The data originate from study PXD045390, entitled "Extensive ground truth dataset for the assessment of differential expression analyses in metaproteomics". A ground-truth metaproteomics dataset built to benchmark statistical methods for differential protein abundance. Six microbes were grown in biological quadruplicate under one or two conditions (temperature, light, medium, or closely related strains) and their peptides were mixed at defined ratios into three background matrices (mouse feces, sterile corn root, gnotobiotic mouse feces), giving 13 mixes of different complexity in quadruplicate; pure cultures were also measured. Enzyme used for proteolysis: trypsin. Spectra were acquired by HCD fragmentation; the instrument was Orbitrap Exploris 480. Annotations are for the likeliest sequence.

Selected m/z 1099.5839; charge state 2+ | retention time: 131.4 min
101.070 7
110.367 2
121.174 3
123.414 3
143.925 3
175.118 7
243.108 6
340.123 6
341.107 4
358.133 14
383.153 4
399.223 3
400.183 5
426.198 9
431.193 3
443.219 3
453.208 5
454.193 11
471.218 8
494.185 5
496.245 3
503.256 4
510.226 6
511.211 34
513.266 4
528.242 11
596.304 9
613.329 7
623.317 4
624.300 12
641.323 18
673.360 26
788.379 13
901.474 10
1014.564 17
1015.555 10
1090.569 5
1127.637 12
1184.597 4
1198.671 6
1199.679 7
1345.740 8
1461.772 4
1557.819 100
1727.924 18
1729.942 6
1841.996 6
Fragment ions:
175.118 y(1)
503.256 y(4)
673.360 y(6)
788.379 y(7)
901.474 y(8)
1127.637 y(10)
1198.671 y(11)
1345.740 y(12)
1557.819 y(14)
1727.924 y(16)
243.108 b(2)
358.133 b(3)
471.218 b(4)
528.242 b(5)
641.323 b(6)
1184.597 b(11)
340.123 b(3)-18
341.107 b(3)-17
453.208 b(4)-18
454.193 b(4)-17
510.226 b(5)-18
511.211 b(5)-17
623.317 b(6)-18
624.300 b(6)-17
101.070 a(1)
613.329 a(6)
1090.569 p-18^2
399.223 internal-DLGL
400.183 internal-NDLG
431.193 internal-PDFA
1199.679 y(11) 13C
Possible identities:
- QNDLGLPDFALLLDGLQAER, probability 90%
Modified residues: none; Molecular formula: C97H156N26O32; Calculated mass: 2197.1379 Da; Mass error: +7.0 ppm; Bond coverage: 14 of 19; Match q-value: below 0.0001; Measured neutral mass: 2197.153 Da; Order not fixed by the main ion series: Q1-N2, P7-D8, G15-L16, Q17-E19